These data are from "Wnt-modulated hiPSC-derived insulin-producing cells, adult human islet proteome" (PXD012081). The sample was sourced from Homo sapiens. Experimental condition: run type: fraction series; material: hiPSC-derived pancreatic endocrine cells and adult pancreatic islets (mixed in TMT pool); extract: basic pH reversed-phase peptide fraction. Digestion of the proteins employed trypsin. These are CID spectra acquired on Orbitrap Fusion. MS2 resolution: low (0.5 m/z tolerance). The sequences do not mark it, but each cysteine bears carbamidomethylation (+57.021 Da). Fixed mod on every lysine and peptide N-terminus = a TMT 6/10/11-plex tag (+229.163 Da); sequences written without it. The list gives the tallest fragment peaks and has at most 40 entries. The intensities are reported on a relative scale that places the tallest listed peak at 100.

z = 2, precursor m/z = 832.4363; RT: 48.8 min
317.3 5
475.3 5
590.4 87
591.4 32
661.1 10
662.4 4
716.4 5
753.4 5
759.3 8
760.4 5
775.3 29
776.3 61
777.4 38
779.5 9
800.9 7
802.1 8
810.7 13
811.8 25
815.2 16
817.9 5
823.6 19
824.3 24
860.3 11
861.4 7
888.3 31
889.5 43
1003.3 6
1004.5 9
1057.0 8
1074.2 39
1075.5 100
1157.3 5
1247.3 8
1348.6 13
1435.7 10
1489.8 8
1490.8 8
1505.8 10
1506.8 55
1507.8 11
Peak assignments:
776.3  y7
889.5  y8 +L
1003.3  y9 +N
1074.2  y10 +A
317.3  b1 +S
475.3  b3 +TG
590.4  b4 +D
661.1  b5 +A
775.3  b6 +N
888.3  b7 +L
1489.8  b13
662.4  y6-NH3
759.3  y7-NH3
860.3  a7
1348.6  a12
823.6  parent-H2O^2
824.3  parent-NH3^2
591.4  b4 isotope
777.4  y7 isotope
1490.8  b13 isotope
Interpretation: STGDANLPGNYGLR - 0.99
Monoisotopic mass: 1662.8528 Da; Mass error: +3.1 ppm; Intensity explained: 60%; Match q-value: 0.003; Protein match: Bile salt-activated lipase (CEL, P19835); Residues: 172-185; Organism: Homo sapiens; Measured neutral mass: 1662.858 Da; Peptide ends: one end was not made by the enzyme